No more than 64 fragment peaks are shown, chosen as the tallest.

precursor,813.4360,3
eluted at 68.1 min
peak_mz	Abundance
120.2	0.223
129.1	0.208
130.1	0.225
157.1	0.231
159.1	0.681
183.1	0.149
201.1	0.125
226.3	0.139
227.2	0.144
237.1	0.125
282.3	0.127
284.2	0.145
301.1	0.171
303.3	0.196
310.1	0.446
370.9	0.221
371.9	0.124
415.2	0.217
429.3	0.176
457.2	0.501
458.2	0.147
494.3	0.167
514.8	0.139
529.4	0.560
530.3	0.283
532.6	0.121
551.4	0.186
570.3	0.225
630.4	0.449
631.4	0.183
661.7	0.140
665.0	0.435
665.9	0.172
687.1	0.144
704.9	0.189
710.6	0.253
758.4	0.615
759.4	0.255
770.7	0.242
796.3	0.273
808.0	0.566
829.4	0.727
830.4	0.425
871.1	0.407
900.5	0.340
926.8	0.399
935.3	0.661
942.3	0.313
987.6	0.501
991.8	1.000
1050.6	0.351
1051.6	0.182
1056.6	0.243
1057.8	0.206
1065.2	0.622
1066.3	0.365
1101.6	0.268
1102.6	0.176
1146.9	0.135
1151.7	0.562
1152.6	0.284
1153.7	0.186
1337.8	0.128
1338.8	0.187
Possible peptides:
#1 (pyro)-QVVFLQRPVTWNSAAQTPERK [0.99]
Modifications: cyclisation to pyroglutamate on the N-terminus | Theoretical neutral mass: 2437.2866 Da | Error: -0.2 ppm | Intensity explained: 69% | Backbone bonds with an ion: 15 of 20 | Taxon: Mus musculus | Observed mass: 2437.286 Da
Assigned peaks: 991.8: y17^2; 829.4: y7; 159.1: immonium W; 935.3: y16^2; 1065.2: y18^2; 758.4: y6; 1151.7: b10; 529.4: y4; 987.6: y9; 457.2: b4; 630.4: y5; 310.1: b3; 830.4: y7+i; 871.1: y15^2; 1050.6: b9; 900.5: y8; 1152.6: b10+i; 1101.6: y10; 759.4: y6+i; 710.6: y18^3; 570.3: b5; 130.1: y1-17; 120.2: immonium F; 415.2: y3-17 or y7^2; 129.1: y1-18; 303.3: y2; 551.4: y10^2; 631.4: y5+i; 1051.6: b9+i; 429.3: a4; 1102.6: y10+i; 494.3: y9^2; 183.1: a2; 458.2: b4+i; 661.7: y17^3; 1146.9: b20^2; 1337.8: b11; 282.3: a3

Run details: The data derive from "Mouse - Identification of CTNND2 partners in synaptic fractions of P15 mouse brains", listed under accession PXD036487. Taxon: Mus musculus. Proteins were proteolysed with trypsin. The instrument in this experiment was Orbitrap Fusion; ions were fragmented by HCD. Fragment m/z values are accurate only to about 0.5.